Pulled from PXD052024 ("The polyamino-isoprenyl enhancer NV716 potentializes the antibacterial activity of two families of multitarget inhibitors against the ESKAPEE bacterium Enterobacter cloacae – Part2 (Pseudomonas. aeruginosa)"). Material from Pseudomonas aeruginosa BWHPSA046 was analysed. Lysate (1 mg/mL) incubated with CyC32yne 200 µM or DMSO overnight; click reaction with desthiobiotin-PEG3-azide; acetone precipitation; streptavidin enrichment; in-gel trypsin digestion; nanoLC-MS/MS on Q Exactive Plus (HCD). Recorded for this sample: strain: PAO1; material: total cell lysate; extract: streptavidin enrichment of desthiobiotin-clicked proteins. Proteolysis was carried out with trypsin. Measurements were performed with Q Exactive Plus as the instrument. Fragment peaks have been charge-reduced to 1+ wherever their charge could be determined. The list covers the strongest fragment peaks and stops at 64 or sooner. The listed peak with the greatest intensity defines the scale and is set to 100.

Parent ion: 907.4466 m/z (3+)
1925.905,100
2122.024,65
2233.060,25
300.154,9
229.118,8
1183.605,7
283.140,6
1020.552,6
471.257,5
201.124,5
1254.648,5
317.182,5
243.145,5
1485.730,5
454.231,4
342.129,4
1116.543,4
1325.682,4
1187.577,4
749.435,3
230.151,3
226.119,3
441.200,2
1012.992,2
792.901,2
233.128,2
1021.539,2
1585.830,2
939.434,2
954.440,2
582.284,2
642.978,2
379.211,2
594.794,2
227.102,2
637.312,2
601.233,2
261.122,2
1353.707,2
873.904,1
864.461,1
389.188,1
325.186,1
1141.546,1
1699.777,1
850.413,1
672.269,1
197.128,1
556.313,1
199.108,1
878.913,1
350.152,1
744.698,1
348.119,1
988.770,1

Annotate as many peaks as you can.
* 197.128 = PV internal
* 199.108 = PE-28 internal
* 201.124 = a2
* 226.119 = QP internal
* 227.102 = PE internal
* 229.118 = b2
* 243.145 = AK(+43.01) internal
* 300.154 = b3
* 325.186 = QPV internal
* 342.129 = PED internal
* 379.211 = y3
* 441.200 = VPED internal
* 454.231 = b4-17
* 471.257 = b4
* 582.284 = b5-17
* 601.233 = PEDVC(+57.02) internal
* 672.269 = PEDVC(+57.02)A internal
* 749.435 = y6
* 792.901 = y14(2+)
* 850.413 = y15(2+)
* 864.461 = y7
* 954.440 = y17-18(2+)
* 1012.992 = y18(2+)
* 1020.552 = y9
* 1021.539 = b9
* 1116.543 = y20-18(2+)
* 1183.605 = y10
* 1254.648 = y11
* 1325.682 = y12
* 1485.730 = y13
* 1699.777 = y15
* 1925.905 = y17
* 2122.024 = y19
* 2233.060 = y20-17

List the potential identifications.
- DLAK(+43.01)QPVPEDVC(+57.02)AAYGVDKLEFGR: highly likely